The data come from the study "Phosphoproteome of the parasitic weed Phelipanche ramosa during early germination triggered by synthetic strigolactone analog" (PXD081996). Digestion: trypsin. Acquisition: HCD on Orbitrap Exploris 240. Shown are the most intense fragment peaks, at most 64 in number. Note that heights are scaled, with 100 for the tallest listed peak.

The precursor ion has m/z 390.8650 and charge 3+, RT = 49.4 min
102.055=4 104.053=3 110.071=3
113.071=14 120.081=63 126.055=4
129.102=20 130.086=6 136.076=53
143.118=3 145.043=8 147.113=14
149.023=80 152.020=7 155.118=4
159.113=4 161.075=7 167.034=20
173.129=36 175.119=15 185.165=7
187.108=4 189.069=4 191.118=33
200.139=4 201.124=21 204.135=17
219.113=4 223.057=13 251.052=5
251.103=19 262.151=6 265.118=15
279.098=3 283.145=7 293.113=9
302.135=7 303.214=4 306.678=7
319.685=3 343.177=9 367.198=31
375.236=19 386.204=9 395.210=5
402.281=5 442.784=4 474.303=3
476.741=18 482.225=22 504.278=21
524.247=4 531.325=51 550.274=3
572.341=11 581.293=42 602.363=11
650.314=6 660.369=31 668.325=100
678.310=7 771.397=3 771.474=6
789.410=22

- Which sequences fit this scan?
  - AFYEEEVKR [99%]

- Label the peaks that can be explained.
  * 102.055 = imm E
* 120.081 = imm F
* 136.076 = imm Y
* 175.119 = y1+
* 191.118 = a2+
* 219.113 = b2+
* 303.214 = y2+
* 386.204 = y6-H2O++
* 395.210 = y6++
* 402.281 = y3+
* 476.741 = y7++
* 531.325 = y4+
* 550.274 = y8++
* 660.369 = y5+
* 771.397 = y6-H2O+
* 789.410 = y6+